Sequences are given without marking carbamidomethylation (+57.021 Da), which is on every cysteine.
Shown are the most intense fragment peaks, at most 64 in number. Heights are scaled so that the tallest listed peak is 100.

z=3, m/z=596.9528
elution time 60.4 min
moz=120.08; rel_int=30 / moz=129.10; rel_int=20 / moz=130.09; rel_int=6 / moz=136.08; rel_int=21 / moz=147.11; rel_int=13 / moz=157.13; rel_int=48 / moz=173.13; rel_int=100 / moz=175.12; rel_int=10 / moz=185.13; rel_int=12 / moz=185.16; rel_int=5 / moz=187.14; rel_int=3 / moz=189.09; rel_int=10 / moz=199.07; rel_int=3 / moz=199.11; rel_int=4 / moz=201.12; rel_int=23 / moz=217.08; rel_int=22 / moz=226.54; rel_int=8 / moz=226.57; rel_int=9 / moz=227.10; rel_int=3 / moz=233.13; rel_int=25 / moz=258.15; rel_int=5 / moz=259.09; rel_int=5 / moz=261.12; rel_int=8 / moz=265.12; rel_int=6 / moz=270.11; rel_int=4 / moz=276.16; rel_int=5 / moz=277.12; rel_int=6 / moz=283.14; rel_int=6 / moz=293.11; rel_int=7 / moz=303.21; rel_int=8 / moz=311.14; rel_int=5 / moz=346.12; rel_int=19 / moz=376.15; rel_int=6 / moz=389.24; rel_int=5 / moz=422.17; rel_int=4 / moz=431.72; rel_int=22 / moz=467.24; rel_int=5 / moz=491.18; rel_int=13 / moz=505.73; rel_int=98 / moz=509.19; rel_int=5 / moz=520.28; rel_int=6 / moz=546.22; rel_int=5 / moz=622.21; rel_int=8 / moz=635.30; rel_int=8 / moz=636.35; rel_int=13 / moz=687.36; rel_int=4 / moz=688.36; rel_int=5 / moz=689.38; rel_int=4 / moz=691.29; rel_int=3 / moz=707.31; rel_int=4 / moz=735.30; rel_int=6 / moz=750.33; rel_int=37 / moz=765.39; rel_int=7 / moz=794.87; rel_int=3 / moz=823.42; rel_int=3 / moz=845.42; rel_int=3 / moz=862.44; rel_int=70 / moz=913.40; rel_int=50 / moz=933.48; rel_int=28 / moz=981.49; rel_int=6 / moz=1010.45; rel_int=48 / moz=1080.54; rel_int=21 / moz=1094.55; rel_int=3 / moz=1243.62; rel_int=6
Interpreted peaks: 175.12: y1 +R, 303.21: y2 +K, 636.35: y5 +GFE, 765.39: y6 +E, 862.44: y7 +P, 431.72: y7^2, 933.48: y8 +A, 467.24: y8^2, 1080.54: y9 +F, 1243.62: y10 +Y, 794.87: y13^2 +SEE, 201.12: b2 +SL, 845.42: y7-NH3, 691.29: b6-H2O, 173.13: a2, 346.12: int SEE, 509.19: int SEEY, 120.08: F immonium, 136.08: Y immonium
Peptide: SLSEEYFAPEGFEKR
Match probability: 0.99
Runners-up: none close
Modifications: none | Precursor error: -0.0 ppm | Matched intensity: 41% | Cleavages seen: 9 of 14 | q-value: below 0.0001 | Protein: Uncharacterized protein (Ferpe_0003, H9U9H3) | Protein's organism: Fervidobacterium pennivorans | Precursor neutral mass: 1787.837 Da | Termini: one end was not made by the enzyme | Order not fixed by the main ion series: S1-L2, S3-E5, G11-E13

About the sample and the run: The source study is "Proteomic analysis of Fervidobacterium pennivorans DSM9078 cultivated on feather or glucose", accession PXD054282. The sample derives from Fervidobacterium pennivorans DSM 9078. Sample details: strain: DSM 9078; genome: CP003260. The digestion used trypsin. Note that the instrument was Orbitrap Exploris 480.